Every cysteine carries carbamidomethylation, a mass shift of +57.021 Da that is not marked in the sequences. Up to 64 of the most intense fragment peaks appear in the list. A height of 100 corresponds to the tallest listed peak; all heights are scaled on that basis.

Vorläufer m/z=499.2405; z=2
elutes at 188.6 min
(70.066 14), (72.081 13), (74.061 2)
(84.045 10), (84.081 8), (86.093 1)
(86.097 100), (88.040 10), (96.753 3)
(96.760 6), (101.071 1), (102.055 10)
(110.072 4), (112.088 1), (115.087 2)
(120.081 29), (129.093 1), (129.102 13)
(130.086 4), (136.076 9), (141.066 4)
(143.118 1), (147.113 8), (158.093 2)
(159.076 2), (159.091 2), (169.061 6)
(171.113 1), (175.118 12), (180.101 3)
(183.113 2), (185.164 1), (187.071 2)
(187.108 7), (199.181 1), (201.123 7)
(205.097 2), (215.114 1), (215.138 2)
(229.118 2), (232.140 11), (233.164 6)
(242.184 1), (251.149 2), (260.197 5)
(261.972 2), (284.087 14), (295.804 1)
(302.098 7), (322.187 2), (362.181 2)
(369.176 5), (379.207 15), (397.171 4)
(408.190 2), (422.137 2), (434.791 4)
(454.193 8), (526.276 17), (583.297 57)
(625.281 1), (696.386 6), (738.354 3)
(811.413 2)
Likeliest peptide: EGDLGFFGR, 0.99
Monoisotopic mass: 996.4665 Da
Mass error: -0.0 ppm
Matched intensity: 70%
Cleavages seen: 7 of 8
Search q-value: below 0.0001
Source protein: Peptidyl-prolyl cis-trans isomerase (TRIADDRAFT_21648, B3RP35)
Measured neutral mass: 996.466 Da
Residues whose order the peaks leave open: E1-G2
Interpreted peaks:
imm E-H2O	84.045
imm L/I	86.097
imm D	88.040
a1	102.055
imm R-NH3	112.088
imm F	120.081
int(LG-CO)	143.118
y1-NH3	158.093
a2	159.076
b2-H2O	169.061
int(LG)	171.113
y1	175.118
b2	187.071
int(DL-CO)	201.123
int(GF)	205.097
y2-NH3	215.114
int(DL)	229.118
y2	232.140
b3-H2O	284.087
b3	302.098
y3-NH3	362.181
y3	379.207
b4-H2O	397.171
b5-H2O	454.193
y4	526.276
y5	583.297
y6	696.386
y7	811.413

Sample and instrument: Material from Trichoplax sp. H2 was analysed. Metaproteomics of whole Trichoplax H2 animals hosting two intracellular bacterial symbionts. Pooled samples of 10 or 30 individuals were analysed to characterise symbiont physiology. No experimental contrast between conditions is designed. Digestion protease: trypsin. Fragmentation was carried out by HCD, with Q Exactive as the instrument.